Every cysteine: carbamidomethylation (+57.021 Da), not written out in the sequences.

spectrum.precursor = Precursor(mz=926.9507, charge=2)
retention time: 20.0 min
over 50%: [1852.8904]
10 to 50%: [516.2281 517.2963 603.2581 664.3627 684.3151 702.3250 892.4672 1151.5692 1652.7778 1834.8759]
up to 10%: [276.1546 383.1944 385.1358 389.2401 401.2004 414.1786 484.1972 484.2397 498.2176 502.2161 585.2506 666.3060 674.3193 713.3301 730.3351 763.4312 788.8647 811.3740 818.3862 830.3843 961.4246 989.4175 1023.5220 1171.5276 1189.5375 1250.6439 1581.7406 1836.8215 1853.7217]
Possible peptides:
1. TVAEDSVQMEVFQIEK [99%]
Mods: none
Calculated monoisotopic mass: 1851.8924 Da
Error: -3.0 ppm
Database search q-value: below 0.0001
Protein: MotA/TolQ/ExbB proton channel (Amuc_0287, B2UMS3)
Residues: 90-105
Species: Akkermansia muciniphila
Neutral mass: 1851.887 Da
Order not shown by the fragments: T1-V2, E15-K16
Assignments: y2+ 276.1546, b4-H2O+ 383.1944, y3+ 389.2401, b4+ 401.2004, b5-H2O+ 498.2176, b5+ 516.2281, y4+ 517.2963, b6-H2O+ 585.2506, b6+ 603.2581, y5+ 664.3627, b7-H2O+ 684.3151, b7+ 702.3250, y6+ 763.4312, y14-NH3++ 818.3862, b8+ 830.3843, y7+ 892.4672, b9+ 961.4246, y8+ 1023.5220, y9+ 1151.5692, b11-H2O+ 1171.5276, b11+ 1189.5375, y10+ 1250.6439, y13+ 1581.7406, y14+ 1652.7778, p+ 1852.8904

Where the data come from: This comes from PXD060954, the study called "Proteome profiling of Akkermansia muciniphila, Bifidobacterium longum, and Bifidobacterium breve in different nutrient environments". Sample from Akkermansia muciniphila ATCC BAA-835. Recorded for this sample: strain: ATCC BAA-835; treatment: monoculture; medium: BHI base medium; material: cell pellet; time: 24 h. Protein digestion was performed with trypsin. Source instrument: timsTOF Pro.